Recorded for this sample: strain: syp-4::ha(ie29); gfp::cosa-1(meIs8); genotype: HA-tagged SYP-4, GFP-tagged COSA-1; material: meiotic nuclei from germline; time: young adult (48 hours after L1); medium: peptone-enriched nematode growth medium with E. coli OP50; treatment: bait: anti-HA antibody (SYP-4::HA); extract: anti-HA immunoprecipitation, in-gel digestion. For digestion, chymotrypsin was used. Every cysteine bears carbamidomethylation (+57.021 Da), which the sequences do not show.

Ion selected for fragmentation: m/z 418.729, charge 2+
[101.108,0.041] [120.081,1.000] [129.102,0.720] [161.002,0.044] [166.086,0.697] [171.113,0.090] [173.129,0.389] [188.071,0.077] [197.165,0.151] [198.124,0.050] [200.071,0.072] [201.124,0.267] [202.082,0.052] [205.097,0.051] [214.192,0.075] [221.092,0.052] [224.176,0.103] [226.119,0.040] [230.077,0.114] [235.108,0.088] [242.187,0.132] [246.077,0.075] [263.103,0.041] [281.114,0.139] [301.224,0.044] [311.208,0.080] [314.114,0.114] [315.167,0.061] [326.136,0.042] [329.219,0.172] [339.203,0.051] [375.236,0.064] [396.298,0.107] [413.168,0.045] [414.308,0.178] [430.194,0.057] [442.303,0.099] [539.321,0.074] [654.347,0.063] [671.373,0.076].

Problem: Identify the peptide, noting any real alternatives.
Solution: KISINDF
How sure: 99%
Close rivals: -

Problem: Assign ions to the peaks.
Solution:
| m/z | ion |
|---|---|
| 101.108 | a1 |
| 120.081 | F immonium |
| 166.086 | y1 |
| 173.129 | int. IS-CO |
| 201.124 | int. IS |
| 202.082 | int. ND-CO |
| 214.192 | a2 |
| 224.176 | b2-H2O |
| 230.077 | int. ND |
| 242.187 | b2 |
| 263.103 | y2-H2O |
| 281.114 | y2 |
| 301.224 | a3 |
| 311.208 | b3-H2O |
| 315.167 | int. SIN |
| 329.219 | b3 |
| 414.308 | a4 |
| 430.194 | int. SIND |
| 442.303 | b4 |
| 539.321 | b5-NH3 |
| 654.347 | b6-NH3 |
| 671.373 | b6 |

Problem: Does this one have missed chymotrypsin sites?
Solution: No missed cleavages.

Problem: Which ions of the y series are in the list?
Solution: y1 and y2.

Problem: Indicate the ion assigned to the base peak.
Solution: For m/z 120.081, the assignment is F immonium: the immonium ion of phenylalanine.

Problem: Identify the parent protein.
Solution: Dihydrolipoyllysine-residue acetyltransferase component of pyruvate dehydrogenase complex, mitochondrial (dlat-1, Q19749), residues 333 to 339.